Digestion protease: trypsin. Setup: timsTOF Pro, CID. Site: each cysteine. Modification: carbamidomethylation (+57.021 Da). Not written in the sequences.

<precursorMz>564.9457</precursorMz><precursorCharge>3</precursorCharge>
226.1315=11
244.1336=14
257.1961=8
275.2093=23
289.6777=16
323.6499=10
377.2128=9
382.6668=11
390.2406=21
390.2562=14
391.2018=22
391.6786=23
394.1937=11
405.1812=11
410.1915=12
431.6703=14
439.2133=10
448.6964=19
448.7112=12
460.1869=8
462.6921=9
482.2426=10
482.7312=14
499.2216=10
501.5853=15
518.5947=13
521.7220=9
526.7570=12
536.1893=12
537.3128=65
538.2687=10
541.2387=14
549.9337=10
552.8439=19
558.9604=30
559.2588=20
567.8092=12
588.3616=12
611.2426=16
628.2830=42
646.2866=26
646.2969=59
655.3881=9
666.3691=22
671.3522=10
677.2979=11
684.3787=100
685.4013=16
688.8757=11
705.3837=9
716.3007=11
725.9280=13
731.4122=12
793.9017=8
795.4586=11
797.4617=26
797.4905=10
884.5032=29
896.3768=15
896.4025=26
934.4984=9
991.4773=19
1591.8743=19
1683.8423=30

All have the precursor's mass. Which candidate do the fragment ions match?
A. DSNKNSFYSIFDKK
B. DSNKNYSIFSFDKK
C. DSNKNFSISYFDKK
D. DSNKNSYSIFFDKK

It's D: DSNKNSYSIFFDKK. Ion types: b and y; matched: 5 for A, 6 for B, 4 for C and 11 for D.

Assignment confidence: 99%
Peak annotations:
  684.3787 y5
  537.3128 y4
  628.2830 b6-H2O
  884.5032 y7
  797.4617 y6
  646.2866 b6
  275.2093 y2
  391.2018 int(FDK)
  666.3691 y5-H2O
  390.2406 y3
  559.2588 b5
  448.6964 b8++
  991.4773 b9-H2O
  896.3768 b8
  541.2387 b5-H2O
  567.8092 y9++
  405.1812 b7++
  688.8757 y11++
  323.6499 b6++
  538.2687 int(FFDK)